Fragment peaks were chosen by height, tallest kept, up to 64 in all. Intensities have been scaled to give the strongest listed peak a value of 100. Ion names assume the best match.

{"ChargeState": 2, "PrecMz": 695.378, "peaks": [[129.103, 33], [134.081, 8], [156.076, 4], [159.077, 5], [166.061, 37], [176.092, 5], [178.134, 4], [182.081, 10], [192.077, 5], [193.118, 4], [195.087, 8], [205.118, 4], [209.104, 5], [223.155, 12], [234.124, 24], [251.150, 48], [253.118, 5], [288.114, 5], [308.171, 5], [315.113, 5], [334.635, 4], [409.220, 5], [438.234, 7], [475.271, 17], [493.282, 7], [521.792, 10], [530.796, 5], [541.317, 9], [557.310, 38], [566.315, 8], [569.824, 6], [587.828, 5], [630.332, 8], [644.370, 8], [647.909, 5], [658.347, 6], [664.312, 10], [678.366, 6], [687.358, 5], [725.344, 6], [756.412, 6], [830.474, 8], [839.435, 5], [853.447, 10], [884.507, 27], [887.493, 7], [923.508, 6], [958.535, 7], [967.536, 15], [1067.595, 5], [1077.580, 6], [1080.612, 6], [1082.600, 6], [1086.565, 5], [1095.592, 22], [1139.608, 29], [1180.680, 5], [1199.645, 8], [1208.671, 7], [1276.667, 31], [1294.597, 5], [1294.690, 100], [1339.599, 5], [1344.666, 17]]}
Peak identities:
y(1)+ 182.081
y(2)+ 253.118
y(4)+ 438.234
y(7)+ 725.344
y(8)+ 853.447
y(10)+ 1082.600
y(11)+ 1139.608
y(12)+ 1276.667
b(2)+ 251.150
b(3)+ 308.171
b(4)+ 409.220
b(10)+ 1080.612
b(12)+ 1208.671
y(12)-NH3++ 630.332
a(2)+ 223.155
a(12)+ 1180.680
Possible identities:
- IHGTKKGTEKGAY: very high
Modifications: none
Molecular formula: C61H100N18O19
Monoisotopic mass: 1388.7412 Da
Bonds covered: 10 of 12
From protein: Isocitrate dehydrogenase [NADP] (idh-2, O17643)
Taxon: Caenorhabditis elegans
Measured neutral mass: 1388.741 Da
Cleavage: one end was not made by the enzyme
Order not shown by the fragments: G7-E9

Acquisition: The sample was prepared from Caenorhabditis elegans. Conditions of this sample: strain: syp-4::ha(ie29); gfp::cosa-1(meIs8); genotype: HA-tagged SYP-4, GFP-tagged COSA-1; material: meiotic nuclei from germline; time: young adult (48 hours after L1); medium: peptone-enriched nematode growth medium with E. coli OP50; treatment: bait: anti-HA antibody (SYP-4::HA); extract: anti-HA immunoprecipitation, in-gel digestion. Digestion protease: chymotrypsin.